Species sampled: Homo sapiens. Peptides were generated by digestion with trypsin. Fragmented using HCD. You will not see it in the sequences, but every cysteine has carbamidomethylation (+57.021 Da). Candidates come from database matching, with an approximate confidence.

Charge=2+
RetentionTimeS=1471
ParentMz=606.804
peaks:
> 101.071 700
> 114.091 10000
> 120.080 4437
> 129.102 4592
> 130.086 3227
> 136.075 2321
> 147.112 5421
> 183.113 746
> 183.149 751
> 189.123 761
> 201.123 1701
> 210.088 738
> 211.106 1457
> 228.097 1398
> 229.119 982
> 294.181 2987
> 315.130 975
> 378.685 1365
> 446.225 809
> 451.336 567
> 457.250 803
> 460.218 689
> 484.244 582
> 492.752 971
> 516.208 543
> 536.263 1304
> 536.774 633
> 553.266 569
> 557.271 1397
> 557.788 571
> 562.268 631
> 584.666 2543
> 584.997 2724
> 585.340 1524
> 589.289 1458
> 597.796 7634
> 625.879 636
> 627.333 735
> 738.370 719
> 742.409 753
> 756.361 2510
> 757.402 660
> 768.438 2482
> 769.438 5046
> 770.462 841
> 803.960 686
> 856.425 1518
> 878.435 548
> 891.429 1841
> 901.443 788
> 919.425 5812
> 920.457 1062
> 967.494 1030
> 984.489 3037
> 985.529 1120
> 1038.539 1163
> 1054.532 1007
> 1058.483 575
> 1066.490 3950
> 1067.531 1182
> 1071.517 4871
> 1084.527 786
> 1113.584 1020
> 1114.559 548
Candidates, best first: {"(ac)-VSQNREYFK": "99%"}
PTMs: acetylation on the N-terminus | Elemental formula: C54H81N15O17 | Explained intensity: 63% | Bond coverage: 6 of 8 | Residues whose order the peaks leave open: N4-E6
Interpreted peaks: 101.071 imm(Q), 114.091 a1, 120.080 imm(F), 129.102 y1-H2O, 130.086 y1-NH3, 136.075 imm(Y), 147.112 y1, 201.123 a2, 211.106 b2-H2O, 229.119 b2, 294.181 y2, 378.685 b6 2+, 457.250 y3, 460.218 b7 2+, 492.752 y7 2+, 536.263 y8 2+, 597.796 precursor-H2O 2+, 756.361 b6, 856.425 y6, 891.429 a7, 919.425 b7, 984.489 y7, 1066.490 b8, 1071.517 y8